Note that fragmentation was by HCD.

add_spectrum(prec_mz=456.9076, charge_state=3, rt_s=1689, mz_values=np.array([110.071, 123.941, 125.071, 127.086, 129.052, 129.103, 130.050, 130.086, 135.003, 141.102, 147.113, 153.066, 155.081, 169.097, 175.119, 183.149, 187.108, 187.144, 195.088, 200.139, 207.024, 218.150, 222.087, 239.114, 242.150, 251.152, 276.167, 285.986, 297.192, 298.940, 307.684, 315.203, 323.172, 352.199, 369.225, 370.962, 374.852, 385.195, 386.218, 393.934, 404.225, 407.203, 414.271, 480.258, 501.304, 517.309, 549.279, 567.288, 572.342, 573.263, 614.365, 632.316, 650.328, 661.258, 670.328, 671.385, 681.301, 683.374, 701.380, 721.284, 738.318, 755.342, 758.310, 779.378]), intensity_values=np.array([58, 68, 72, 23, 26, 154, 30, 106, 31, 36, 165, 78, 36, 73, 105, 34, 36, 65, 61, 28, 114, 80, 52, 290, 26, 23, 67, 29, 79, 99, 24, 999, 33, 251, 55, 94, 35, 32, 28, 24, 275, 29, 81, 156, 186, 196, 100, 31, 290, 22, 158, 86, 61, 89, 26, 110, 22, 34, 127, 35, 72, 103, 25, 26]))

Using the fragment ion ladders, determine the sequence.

The 3+ precursor ion, m/z 456.9076, has neutral mass 1367.701 Da.

Stepping through the y ions from the C-terminus, beginning from water plus a proton (19.018):
y1 147.113: +128.095 = K
y2 218.150: +71.037 = A
y3 315.203: +97.053 = P
y4 414.271: +99.068 = V
y5 501.304: +87.033 = S
y6 572.342: +71.038 = A
y7 701.380: +129.038 = E
MH+ exceeds the last y ion by 667.33, corresponding to an unresolved gap

b fragments, read from the N-terminus, starting with one proton (1.007):
b2 239.114: +238.107 = a gap (could be H + T, in either order)
b3 352.199: +113.085 = L/I
b4 480.258: +128.059 = Q
b5 567.288: +87.030 = S

Between the cleavages of b 567.288 and y 701.380, by the precursor mass: 101.05 = T

Result: [238.107 Da]LQSTEASVPAK, incomplete where a mass is shown. L is written for L/I.

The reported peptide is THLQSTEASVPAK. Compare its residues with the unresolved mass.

238.107 = TH (calculated 238.107)
Peptide mass: 1367.704 Da (calculated).

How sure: secure, 99%
Peak labels:
y1: 147.113
y2: 218.150
y3: 315.203
y4: 414.271
y5: 501.304
y6: 572.342
y7: 701.380
b2: 239.114
b3: 352.199
b4: 480.258
b5: 567.288
y1-H2O: 129.103
y1-NH3: 130.086
y2-H2O: 200.139
y3-H2O: 297.192
y5-H2O 2+: 242.150
y7-H2O: 683.374
b5-H2O: 549.279
b6-H2O: 650.328
int PA-CO: 141.102
int PA: 169.097
int SV: 187.108
int HL: 251.152
imm(H): 110.071